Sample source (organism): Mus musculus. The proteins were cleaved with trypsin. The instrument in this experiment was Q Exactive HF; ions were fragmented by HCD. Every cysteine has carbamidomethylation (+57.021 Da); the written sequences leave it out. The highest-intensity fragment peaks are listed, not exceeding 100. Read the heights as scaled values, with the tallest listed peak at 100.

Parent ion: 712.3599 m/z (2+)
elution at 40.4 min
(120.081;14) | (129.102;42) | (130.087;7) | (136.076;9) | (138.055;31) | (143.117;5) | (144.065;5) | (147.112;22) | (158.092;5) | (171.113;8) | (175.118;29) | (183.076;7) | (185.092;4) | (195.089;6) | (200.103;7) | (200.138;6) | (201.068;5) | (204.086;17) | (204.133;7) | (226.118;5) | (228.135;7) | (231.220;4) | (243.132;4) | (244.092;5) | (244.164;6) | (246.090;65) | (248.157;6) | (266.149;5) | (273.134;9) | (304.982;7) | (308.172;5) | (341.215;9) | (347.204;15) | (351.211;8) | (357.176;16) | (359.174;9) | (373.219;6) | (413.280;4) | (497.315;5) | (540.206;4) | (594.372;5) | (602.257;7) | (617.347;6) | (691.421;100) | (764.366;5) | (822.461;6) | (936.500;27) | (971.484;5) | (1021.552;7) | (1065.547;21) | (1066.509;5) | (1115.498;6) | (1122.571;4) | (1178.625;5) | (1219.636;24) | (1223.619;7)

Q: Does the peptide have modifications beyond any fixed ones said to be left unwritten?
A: No modifications to list.

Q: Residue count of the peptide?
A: 12 residues.

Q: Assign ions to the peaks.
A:
147.11: y1 +K
244.16: y2 +P
341.22: y3 +P
497.32: y4 +R
594.37: y5 +P
691.42: y6 +P
822.46: y7 +M
936.50: y8 +N
1065.55: y9 +E
1178.63: y10 +L
246.09: b2 +MN
359.17: b3 +L
602.26: b5 +EN
129.10: y1-H2O
130.09: y1-NH3
200.14: internal NL-CO
228.14: internal NL
243.13: internal LE
244.09: internal EN
351.21: internal PPR
357.18: internal NLE

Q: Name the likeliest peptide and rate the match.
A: MNLENMPPRPPK
Posterior probability: 0.99